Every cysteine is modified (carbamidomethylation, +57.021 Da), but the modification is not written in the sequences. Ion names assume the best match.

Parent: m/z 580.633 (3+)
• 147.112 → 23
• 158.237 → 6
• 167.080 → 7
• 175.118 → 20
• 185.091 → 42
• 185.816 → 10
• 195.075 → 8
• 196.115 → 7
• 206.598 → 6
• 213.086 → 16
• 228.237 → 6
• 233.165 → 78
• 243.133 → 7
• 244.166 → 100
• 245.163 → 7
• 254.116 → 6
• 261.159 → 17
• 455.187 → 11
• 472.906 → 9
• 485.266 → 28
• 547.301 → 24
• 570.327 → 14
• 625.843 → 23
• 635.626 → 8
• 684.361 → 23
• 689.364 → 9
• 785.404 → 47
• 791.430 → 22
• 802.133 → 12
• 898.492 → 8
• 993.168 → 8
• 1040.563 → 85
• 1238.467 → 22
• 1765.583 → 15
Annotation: 175.118: y(1), 547.301: y(4), 684.361: y(5), 785.404: y(6), 898.492: y(7), 485.266: y(8)^2, 1040.563: y(9), 570.327: y(10)^2, 625.843: y(11)-NH3^2, 689.364: y(12)-H2O^2, 213.086: b(2)-H2O, 455.187: b(4)-H2O
Hits:
#1 ETNQQVAALTHQMIR (0.99)
Modifications: none | Chemical formula: C72H122N24O24S | Bonds covered: 8 of 14 | Observed mass: 1738.877 Da

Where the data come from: The sample was obtained from Caenorhabditis elegans. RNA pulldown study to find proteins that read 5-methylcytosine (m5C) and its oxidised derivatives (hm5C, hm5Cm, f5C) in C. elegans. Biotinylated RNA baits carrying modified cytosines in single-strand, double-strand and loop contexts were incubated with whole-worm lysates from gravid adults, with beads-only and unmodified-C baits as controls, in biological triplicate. Sample details: material: whole worm lysate, RNA bait pulldown; time: gravid adult; medium: NGM plates with E. coli HB101. Proteins were cut into peptides with trypsin. Measured on Q Exactive. The peak lists were processed by MaxQuant, which moves fragments of known charge to their 1+ m/z.